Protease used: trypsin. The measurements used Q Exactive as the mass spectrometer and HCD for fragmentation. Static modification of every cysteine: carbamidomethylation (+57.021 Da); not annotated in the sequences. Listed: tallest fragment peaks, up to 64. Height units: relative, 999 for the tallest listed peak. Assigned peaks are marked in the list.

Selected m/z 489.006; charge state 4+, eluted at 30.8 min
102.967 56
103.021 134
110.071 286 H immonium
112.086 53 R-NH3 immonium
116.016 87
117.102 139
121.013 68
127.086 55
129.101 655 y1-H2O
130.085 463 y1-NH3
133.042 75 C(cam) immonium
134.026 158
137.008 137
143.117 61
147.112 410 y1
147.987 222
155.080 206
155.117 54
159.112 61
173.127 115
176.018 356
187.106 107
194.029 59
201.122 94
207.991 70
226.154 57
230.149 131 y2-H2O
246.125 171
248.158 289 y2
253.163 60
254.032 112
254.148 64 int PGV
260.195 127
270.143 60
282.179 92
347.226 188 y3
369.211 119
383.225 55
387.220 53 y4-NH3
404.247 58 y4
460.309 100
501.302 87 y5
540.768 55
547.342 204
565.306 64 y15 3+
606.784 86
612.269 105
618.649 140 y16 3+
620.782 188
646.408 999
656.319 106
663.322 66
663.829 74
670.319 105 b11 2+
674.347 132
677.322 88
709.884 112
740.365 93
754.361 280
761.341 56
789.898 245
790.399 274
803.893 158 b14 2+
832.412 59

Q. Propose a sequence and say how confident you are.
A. VCLREMAHRGELPGVTK 0.99